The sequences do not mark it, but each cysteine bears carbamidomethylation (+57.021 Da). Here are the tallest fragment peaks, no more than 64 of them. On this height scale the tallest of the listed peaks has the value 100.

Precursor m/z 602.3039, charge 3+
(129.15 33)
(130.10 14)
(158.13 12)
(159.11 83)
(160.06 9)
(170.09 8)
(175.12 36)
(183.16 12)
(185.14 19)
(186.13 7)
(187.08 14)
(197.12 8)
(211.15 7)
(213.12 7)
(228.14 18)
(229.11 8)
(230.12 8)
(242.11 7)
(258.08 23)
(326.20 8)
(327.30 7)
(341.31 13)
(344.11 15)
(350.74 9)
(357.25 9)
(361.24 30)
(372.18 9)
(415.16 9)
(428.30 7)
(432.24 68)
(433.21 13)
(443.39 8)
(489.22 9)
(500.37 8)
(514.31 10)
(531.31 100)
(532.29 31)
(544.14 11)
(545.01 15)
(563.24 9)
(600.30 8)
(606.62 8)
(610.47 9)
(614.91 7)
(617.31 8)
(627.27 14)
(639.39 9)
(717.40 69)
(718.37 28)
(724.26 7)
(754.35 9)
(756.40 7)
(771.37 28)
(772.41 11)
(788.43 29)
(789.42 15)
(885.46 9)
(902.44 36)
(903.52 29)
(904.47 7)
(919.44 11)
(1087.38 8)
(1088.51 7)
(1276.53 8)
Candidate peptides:
1) KIVSDGNGMNAWVAWR isolated at M+1: high, 90%
Monoisotopic mass: 1802.8886 Da
Share of listed intensity explained: 63%
Bond coverage: 11 of 15
Observed mass: 1803.890 Da (M+1 peak)
Residues the ladder does not order: K1-I2, D5-G6, N7-G8, M9-N10
Labelled peaks:
(129.15 33) (?)
(130.10 14) (?)
(158.13 12) (y1-NH3)
(159.11 83) (W immonium)
(160.06 9) (?)
(170.09 8) (?)
(175.12 36) (y1)
(183.16 12) (?)
(185.14 19) (?)
(186.13 7) (?)
(187.08 14) (?)
(197.12 8) (?)
(211.15 7) (?)
(213.12 7) (?)
(228.14 18) (?)
(229.11 8) (?)
(230.12 8) (?)
(242.11 7) (b2)
(258.08 23) (?)
(326.20 8) (?)
(327.30 7) (?)
(341.31 13) (b3)
(344.11 15) (y2-NH3)
(350.74 9) (?)
(357.25 9) (?)
(361.24 30) (y2)
(372.18 9) (?)
(415.16 9) (y3-NH3)
(428.30 7) (b4)
(432.24 68) (y3)
(433.21 13) (y3 iso1)
(443.39 8) (?)
(489.22 9) (?)
(500.37 8) (?)
(514.31 10) (y4-NH3)
(531.31 100) (y4)
(532.29 31) (y4 iso1)
(544.14 11) (b11^2+)
(545.01 15) (?)
(563.24 9) (?)
(600.30 8) (b6)
(606.62 8) (?)
(610.47 9) (?)
(614.91 7) (?)
(617.31 8) (?)
(627.27 14) (?)
(639.39 9) (?)
(717.40 69) (y5)
(718.37 28) (y5 iso1)
(724.26 7) (?)
(754.35 9) (b8-NH3)
(756.40 7) (?)
(771.37 28) (b8)
(772.41 11) (b8 iso1)
(788.43 29) (y6)
(789.42 15) (y6 iso1)
(885.46 9) (y7-NH3 or b9-NH3)
(902.44 36) (y7 or b9)
(903.52 29) (?)
(904.47 7) (?)
(919.44 11) (?)
(1087.38 8) (b11)
(1088.51 7) (?)
(1276.53 8) (?)

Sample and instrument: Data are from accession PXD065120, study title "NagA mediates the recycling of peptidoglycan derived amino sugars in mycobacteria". The sample is from Mycolicibacterium smegmatis. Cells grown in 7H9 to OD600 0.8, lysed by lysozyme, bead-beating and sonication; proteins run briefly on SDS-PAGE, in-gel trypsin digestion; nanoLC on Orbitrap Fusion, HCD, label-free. Recorded for this sample: material: whole cells; medium: Middlebrook 7H9; time: mid-exponential phase (OD600 0.8); genotype: nagA deletion mutant. Peptides were produced with trypsin as the protease. Instrument of acquisition: Orbitrap Fusion. Fragment masses are of low resolution, good to about 0.5 m/z.